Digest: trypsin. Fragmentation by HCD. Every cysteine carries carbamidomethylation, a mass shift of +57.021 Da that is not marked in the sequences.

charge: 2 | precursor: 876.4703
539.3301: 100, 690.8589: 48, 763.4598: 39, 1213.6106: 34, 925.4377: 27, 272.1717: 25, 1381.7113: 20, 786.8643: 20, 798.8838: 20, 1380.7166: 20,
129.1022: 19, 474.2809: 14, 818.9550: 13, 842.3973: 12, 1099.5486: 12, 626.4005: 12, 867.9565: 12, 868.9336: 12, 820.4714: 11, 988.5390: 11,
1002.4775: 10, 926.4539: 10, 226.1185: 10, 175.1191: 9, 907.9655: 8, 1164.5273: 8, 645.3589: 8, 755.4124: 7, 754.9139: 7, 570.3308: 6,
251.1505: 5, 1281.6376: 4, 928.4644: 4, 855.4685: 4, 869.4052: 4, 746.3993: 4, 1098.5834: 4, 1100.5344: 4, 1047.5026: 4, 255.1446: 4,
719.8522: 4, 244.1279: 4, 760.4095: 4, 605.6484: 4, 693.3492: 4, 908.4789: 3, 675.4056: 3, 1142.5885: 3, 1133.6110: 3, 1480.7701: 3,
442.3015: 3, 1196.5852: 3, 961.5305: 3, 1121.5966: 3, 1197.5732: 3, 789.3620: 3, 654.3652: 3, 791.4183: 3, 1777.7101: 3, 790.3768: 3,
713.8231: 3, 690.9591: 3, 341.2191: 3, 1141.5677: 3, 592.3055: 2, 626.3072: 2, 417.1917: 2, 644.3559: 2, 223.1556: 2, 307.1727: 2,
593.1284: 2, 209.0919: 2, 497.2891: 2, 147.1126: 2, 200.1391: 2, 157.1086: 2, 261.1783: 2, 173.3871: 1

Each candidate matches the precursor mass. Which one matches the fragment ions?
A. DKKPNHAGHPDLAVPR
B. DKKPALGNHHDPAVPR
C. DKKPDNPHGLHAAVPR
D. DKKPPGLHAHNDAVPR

B.

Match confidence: 0.99
Fragment matches: 157.1086 [y1-H2O], 175.1191 [y1], 226.1185 [b2-H2O], 244.1279 [b2], 255.1446 [y2-NH3], 272.1717 [y2], 539.3301 [y5], 654.3652 [y6], 690.8589 [y13++], 746.3993 [y14-NH3++], 754.9139 [y14++], 755.4124 [y14++ iso1], 791.4183 [y7], 818.9550 [y15++], 867.9565 [precursor-NH3++], 928.4644 [y8], 961.5305 [b9], 1098.5834 [b10], 1099.5486 [y10], 1196.5852 [b11-NH3], 1213.6106 [b11], 1380.7166 [y13], 1381.7113 [b13], 1480.7701 [b14]